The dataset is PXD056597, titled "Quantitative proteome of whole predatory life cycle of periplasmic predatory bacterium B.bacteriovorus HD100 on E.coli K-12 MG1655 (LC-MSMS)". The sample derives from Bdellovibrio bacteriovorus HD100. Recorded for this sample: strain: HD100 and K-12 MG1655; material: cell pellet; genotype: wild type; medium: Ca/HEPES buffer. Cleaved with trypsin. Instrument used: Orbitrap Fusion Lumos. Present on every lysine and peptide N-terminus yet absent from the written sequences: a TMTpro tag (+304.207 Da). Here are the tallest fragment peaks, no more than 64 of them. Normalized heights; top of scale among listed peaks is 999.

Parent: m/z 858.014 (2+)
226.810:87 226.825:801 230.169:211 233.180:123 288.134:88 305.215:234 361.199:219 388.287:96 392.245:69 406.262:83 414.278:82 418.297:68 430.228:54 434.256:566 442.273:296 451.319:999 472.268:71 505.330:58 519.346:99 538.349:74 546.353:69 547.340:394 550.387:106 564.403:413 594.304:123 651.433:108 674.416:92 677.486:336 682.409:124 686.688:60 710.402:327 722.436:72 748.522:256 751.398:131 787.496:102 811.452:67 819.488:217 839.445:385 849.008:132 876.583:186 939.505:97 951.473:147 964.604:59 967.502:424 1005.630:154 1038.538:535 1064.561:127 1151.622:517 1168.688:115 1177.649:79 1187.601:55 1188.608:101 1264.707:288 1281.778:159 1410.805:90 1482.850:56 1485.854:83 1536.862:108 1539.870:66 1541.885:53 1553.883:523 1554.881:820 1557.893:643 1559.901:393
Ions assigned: [(451.319, "y1"), (564.403, "y2"), (677.486, "y3"), (748.522, "y4"), (876.583, "y5"), (1005.630, "y6"), (1168.688, "y7"), (1281.778, "y8"), (434.256, "b1"), (547.340, "b2"), (710.402, "b3"), (839.445, "b4"), (967.502, "b5"), (1038.538, "b6"), (1151.622, "b7"), (1264.707, "b8"), (406.262, "a1"), (519.346, "a2"), (682.409, "a3"), (811.452, "a4"), (939.505, "a5"), (849.008, "prec-H2O++"), (305.215, "tag ion")]
Putative IDs:
#1 ELYEQALLK | very strong
Formula: C67[13C]14H133N13[15N]4O22
Theoretical neutral mass: 1714.0162 Da
Backbone bonds with an ion: 8 of 8
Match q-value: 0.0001
Taxon: Bdellovibrio bacteriovorus
Precursor neutral mass: 1714.013 Da
Residues the ladder does not order: none